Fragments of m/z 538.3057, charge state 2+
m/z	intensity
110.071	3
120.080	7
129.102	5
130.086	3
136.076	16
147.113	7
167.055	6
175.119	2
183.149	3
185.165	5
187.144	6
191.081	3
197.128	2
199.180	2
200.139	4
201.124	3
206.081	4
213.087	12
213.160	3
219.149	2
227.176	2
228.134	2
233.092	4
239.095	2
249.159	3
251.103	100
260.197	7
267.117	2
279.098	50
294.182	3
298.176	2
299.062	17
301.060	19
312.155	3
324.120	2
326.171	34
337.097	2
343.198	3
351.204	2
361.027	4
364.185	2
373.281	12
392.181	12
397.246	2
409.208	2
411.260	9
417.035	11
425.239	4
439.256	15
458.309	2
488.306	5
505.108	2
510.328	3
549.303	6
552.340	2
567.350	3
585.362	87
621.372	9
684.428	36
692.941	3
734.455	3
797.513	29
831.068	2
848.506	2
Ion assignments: {"y1-H2O": 129.102, "y1-NH3": 130.086, "imm(Y)": 136.076, "y1": 147.113, "internal LV-CO": 185.165, "internal VP": 197.128, "internal LL-CO": 199.180, "internal PD": 213.087, "internal LV": 213.160, "internal LL": 227.176, "a2": 251.103, "y2": 260.197, "b2": 279.098, "internal VPD": 312.155, "internal PDL": 326.171, "a3": 364.185, "y3": 373.281, "b3": 392.181, "internal LVPD": 425.239, "internal PDLL": 439.256, "y4": 488.306, "y5-H2O": 567.350, "y5": 585.362, "y6": 684.428, "y7": 797.513}
Ranking:
- DYLVPDLLK, probability 0.99
Monoisotopic mass: 1074.5961 Da | Precursor error: +0.7 ppm | Bonds covered: 7 of 8 | Protein match: MTOR-associated protein MEAK7 (g.12398, A0A1B6FQ88)

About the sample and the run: Sample details: organism: Cuerna striata; material: spermatostyles (pooled from several males); extract: SDS-PAGE gel slice, in-gel tryptic digest; fraction: gel slice 2. The proteins were cleaved with trypsin. Data were collected on Orbitrap Fusion Lumos.